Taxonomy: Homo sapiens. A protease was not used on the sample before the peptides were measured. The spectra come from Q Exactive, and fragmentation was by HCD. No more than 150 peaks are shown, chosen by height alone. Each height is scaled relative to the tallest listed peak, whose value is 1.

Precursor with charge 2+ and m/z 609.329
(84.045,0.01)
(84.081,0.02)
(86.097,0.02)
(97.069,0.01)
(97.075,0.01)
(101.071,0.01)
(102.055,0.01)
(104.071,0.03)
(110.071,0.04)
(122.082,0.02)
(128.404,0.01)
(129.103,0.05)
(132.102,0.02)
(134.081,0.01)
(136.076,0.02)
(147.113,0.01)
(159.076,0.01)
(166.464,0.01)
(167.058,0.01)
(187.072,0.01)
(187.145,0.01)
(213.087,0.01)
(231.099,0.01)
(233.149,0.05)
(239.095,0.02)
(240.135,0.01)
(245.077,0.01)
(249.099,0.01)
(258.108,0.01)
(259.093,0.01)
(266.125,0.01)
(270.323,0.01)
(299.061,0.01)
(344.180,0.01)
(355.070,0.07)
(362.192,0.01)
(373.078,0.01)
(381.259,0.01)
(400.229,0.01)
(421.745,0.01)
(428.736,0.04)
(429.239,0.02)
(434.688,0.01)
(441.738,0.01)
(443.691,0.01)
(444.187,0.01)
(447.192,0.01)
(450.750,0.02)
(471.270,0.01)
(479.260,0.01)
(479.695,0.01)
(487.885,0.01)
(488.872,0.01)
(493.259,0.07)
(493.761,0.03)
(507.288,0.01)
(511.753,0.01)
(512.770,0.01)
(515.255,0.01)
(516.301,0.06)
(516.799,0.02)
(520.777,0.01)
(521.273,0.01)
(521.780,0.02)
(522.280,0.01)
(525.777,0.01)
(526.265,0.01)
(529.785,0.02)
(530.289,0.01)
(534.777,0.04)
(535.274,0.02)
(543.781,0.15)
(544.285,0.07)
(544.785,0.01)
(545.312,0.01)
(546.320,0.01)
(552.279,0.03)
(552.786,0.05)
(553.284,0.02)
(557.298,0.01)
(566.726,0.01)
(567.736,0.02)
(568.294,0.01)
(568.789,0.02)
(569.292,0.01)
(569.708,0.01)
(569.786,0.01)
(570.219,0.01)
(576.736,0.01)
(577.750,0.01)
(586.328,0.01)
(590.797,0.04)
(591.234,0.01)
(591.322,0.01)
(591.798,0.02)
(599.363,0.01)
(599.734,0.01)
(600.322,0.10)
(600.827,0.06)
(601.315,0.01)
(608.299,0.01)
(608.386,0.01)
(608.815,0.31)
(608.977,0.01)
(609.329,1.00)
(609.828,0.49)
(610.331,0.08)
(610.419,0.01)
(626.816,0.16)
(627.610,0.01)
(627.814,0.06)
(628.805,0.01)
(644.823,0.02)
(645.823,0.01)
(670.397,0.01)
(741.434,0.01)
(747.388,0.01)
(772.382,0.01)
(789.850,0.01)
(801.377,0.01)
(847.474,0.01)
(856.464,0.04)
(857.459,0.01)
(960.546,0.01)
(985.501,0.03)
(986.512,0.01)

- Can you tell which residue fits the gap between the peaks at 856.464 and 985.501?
  Gap 129.037: glutamate (E), residue mass 129.043.

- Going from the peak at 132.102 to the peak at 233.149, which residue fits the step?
  The interval measures 101.047 and matches threonine (T), residue mass 101.048.

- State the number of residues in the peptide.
  Length: 11 residues.

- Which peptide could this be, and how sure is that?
  1) GEKRKAADETL [0.99]

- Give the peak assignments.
  84.045 (E-H2O immonium), 84.081 (K-NH3 immonium), 86.097 (L/I immonium), 102.055 (E immonium), 132.102 (y1), 159.076 (a2), 187.072 (b2), 213.087 (int ET-H2O), 231.099 (int ET), 233.149 (y2), 245.077 (int DE), 258.108 (int AAD), 344.180 (y3-H2O), 362.192 (y3), 428.736 (b8(2+)), 429.239 (b8(2+) 13C), 471.270 (b4), 493.259 (b9(2+)), 493.761 (b9(2+) 13C), 507.288 (y9-H2O(2+)), 516.301 (y9(2+)), 516.799 (y9(2+) 13C), 534.777 (b10-H2O(2+)), 535.274 (b10-H2O(2+) 13C), 543.781 (b10(2+)), 544.285 (b10(2+) 13C), 544.785 (b10(2+) 13C2), 599.363 (b5), 600.322 (prec-H2O(2+)), 600.827 (prec-H2O(2+) 13C), 609.329 (prec(2+)), 609.828 (prec(2+) 13C), 610.331 (prec(2+) 13C2), 670.397 (b6), 741.434 (b7), 747.388 (y7), 856.464 (b8), 985.501 (b9), 986.512 (b9 13C)

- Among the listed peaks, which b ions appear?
  b2, b4, b5, b6, b7, b8, b9 and b10.

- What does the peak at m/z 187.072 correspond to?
  The ion observed at m/z 187.072 is b2. It represents the first 2 residues (GE), charge 1+.

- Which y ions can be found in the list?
  y1, y2, y3, y7 and y9.